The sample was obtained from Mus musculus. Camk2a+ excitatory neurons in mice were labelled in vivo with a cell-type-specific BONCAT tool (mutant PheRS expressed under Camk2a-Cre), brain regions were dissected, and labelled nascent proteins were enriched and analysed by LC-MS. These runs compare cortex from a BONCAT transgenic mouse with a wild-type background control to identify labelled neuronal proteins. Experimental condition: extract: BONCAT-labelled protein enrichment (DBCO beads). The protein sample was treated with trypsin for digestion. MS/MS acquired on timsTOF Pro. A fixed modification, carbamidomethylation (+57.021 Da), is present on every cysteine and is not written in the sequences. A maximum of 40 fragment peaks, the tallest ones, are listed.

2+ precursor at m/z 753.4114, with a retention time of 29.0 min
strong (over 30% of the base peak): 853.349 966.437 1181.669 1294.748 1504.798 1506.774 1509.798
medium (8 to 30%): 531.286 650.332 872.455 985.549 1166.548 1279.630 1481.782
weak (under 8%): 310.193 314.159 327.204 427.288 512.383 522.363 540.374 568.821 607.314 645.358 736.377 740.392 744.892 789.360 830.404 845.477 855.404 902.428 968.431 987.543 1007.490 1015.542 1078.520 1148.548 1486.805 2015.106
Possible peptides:
1) LLLSILGM[Oxidation]NSWDK, probability 90%
Modified residues: oxidation on M8
Theoretical neutral mass: 1504.7960 Da
Intensity explained: 22%
Bond coverage: 5 of 12
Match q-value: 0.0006
Protein match: Ral GTPase-activating protein subunit alpha-1 (Ralgapa1, Q6GYP7)
Measured neutral mass: 1504.808 Da
Labelled peaks: {"427.288": "b4", "512.383": "a5", "522.363": "b5-H2O", "540.374": "b5", "744.892": "precursor-NH3 2+", "853.349": "y7", "902.428": "y8-CH4SO", "966.437": "y8", "1148.548": "y10-H2O", "1166.548": "y10", "1279.630": "y11"}